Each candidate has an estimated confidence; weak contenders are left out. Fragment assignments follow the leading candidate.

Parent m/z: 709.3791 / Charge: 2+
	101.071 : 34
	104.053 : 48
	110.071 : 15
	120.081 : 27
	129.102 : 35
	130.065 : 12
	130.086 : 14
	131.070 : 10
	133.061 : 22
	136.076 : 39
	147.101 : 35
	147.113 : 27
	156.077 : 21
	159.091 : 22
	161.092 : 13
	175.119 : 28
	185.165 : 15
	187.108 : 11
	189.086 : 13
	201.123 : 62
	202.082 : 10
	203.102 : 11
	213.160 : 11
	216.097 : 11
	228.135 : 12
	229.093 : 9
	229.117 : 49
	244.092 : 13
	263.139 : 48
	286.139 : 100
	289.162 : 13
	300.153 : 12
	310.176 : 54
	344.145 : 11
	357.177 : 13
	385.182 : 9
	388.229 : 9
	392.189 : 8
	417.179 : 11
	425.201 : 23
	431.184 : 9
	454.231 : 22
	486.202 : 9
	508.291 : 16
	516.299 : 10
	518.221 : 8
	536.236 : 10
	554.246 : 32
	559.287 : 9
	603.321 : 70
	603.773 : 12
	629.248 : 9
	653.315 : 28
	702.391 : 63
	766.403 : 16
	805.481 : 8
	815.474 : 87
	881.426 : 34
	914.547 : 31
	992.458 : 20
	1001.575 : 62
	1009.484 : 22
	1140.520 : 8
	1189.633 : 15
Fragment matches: 175.119 [y1] | 289.162 [y2] | 388.229 [y3] | 603.321 [y5] | 702.391 [y6] | 815.474 [y7] | 914.547 [y8] | 1001.575 [y9] | 1189.633 [y11] | 229.117 [b2] | 286.139 [b3] | 417.179 [b4] | 486.202 [b5-H2O] | 201.123 [a2] | 185.165 [VL-CO internal] | 187.108 [SV internal] | 213.160 [VL internal] | 216.097 [SQ internal] | 228.135 [QV internal] | 101.071 [immonium Q] | 104.053 [immonium M]
Sequence: DLGMSVLVSQVNR
Certainty: very high
Next best: none in contention
Error: +2.9 ppm | Matched intensity: 48% | From protein: Threonine synthase 2, chloroplastic (TS2, Q9SSP5) | Residues: 195-207 | Taxon: Arabidopsis thaliana | Stretches of unproven order: D1-L2, S9-Q10
Likely also present: TSQNSELNNMQDLVEDYK, charge 3, m/z 709.99; its peaks: 147.113 [y1] | 189.086 [b2] | 310.176 [y2] | 425.201 [y3] | 518.221 [b5] | 554.246 [y4] | 653.315 [y5] | 766.403 [y6] | 881.426 [y7] | 1009.484 [y8] | 1140.520 [y9]

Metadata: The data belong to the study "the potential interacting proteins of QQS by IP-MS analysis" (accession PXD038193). The sample was obtained from Arabidopsis thaliana. The sample: material: anthers; time: flower stage 12-15; genotype: QQS overexpression (35S:QQS-GFP); extract: anti-GFP immunoprecipitation. Protease for the digest: trypsin. Fragmentation: HCD; instrument: LTQ.